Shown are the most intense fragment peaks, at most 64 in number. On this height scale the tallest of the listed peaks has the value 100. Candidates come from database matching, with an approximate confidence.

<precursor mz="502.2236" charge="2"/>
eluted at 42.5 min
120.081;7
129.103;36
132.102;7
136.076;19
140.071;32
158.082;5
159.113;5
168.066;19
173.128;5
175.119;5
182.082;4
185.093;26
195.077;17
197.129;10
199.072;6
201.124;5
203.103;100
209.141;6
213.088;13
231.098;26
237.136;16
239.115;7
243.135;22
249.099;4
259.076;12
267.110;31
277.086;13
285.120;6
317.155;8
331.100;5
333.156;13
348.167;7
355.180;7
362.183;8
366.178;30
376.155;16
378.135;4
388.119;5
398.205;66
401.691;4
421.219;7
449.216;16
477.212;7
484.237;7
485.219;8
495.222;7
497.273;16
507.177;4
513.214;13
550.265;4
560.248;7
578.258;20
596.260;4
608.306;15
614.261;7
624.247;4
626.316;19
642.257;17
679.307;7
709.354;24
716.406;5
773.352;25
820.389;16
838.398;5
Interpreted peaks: y1 (132.10), a2 (203.10), b2-H2O (213.09), b2 (231.10), y2-H2O (243.14), internal EVH-H2O (348.17), internal EVH (366.18), internal M[Oxidation]EV (376.16), b3 (378.14), y3 (398.21), internal EVHE (495.22), y4 (497.27), b4 (507.18), internal M[Oxidation]EVH (513.21), y5-H2O (608.31), y5 (626.32), b6-CH4SO (679.31), y6-CH4SO (709.35), y6 (773.35), y7-CH4SO (838.40)
Candidate: TEM[Oxidation]EVHEL (secure, 99%)
Modified residues: oxidation on M3 | Precursor error: -0.2 ppm | Matched intensity: 47% | Bonds covered: 5 of 7 | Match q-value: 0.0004 | Protein: Phosphatase and actin regulator 1 (PHACTR1, Q9C0D0) | Taxon: Homo sapiens

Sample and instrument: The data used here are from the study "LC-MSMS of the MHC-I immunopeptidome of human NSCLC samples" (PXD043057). Organism: Homo sapiens. Sample details: material: lung tumor tissue; clinical group: non-small cell lung carcinoma; extract: MHC class I immunoprecipitation (W6/32), eluted peptides. The samples were not digested with a protease. MS instrument: orbitrap.